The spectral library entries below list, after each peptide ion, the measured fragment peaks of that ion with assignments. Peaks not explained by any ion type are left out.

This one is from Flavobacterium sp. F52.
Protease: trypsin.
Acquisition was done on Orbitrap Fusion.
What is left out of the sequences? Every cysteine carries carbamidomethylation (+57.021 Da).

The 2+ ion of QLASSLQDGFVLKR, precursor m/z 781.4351
214.1591   32 [a2] | 296.1534   26 [b3-NH3] |
400.2154   65 [b4] | 416.2975   123 [y3] |
469.2383   31 [b5-H2O] | 470.2263   27 [b5-NH3] |
481.7673   28 [y8²⁺] | 515.3619   30 [y4] |
538.3130   55 [y9²⁺] | 581.8328   75 [y10²⁺] |
582.3253   26 [b6-H2O] | 600.3365   34 [b6] |
625.3459   106 [y11²⁺] | 660.8666   233 [y12²⁺] |
662.4271   32 [y5] | 711.3591   29 [b7-NH3] |
717.4061   36 [y13²⁺] | 717.9062   43 [y13²⁺ iso1] |
719.4541   305 [y6] | 772.4315   508 [precursor-H2O²⁺] |
772.9243   999 [precursor-NH3²⁺] | 834.4784   106 [y7] |
945.5157   44 [y8-NH3] | 962.5357   131 [y8] |
1075.6171   38 [y9] | 1076.6257   49 [y9 iso1] |
1162.6604   28 [y10] | 1163.6696   35 [y10 iso1] |
1249.6848   35 [y11] | 1320.7175   40 [y12]
Confidence: near certain

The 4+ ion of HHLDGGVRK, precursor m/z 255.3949
230.1544   144 [y4²⁺] | 247.1308   497 [a2] |
251.1503   108 [int. HL] | 275.1253   999 [b2] |
285.2021   118 [y2-H2O] | 286.1903   886 [y2-NH3] |
303.2147   406 [y2] | 307.1805   106 [y6-H2O²⁺] |
313.1982   156 [int. GVR] | 385.2552   290 [y3-NH3] |
388.2017   135 [b3] | 402.2828   540 [y3] |
442.2767   267 [y4-NH3] | 459.3004   490 [y4] |
499.2928   106 [y5-NH3] | 516.3234   699 [y5] |
613.3426   72 [y6-H2O]
Confidence: very likely

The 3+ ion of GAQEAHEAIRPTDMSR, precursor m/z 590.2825
257.1250   75 [b3] | 258.1092   67 [int. QE] |
358.1699   46 [a4] | 386.1675   75 [b4] |
393.1901   179 [y3] | 431.7065   23 [y7²⁺] |
457.2043   64 [b5] | 488.2531   45 [y8²⁺] |
504.9085   80 [y13³⁺] | 505.2433   86 [y13³⁺ iso1] |
523.7731   193 [y9²⁺] | 532.2657   67 [b10²⁺] |
532.7653   85 [b10²⁺ iso1] | 547.5969   300 [y14³⁺] |
547.9291   443 [y14³⁺ iso1] | 566.2654   40 [a6] |
571.2760   259 [y15³⁺] | 584.2807   214 [precursor-H2O³⁺] |
584.6089   612 [precursor-NH3³⁺] | 588.2928   279 [y10²⁺] |
594.2593   46 [b6] | 609.2598   20 [y5] |
631.3187   25 [b12²⁺] | 648.3112   44 [y11-NH3²⁺] |
656.8226   642 [y11²⁺] | 683.8221   29 [y12-NH3²⁺] |
688.8286   131 [b13²⁺] | 692.3403   795 [y12²⁺] |
706.3170   210 [y6] | 723.3026   56 [b7] |
747.8575   75 [y13-H2O²⁺] | 756.8613   999 [y13²⁺] |
797.8668   29 [b15²⁺] | 812.3752   199 [y14-NH3²⁺] |
820.8910   287 [y14²⁺] | 845.3829   39 [y7-NH3] |
907.4176   28 [b9]
Confidence: very likely
Alternative assignments: GAQEAHEAIRPTDM[Oxidation]AR [long shot]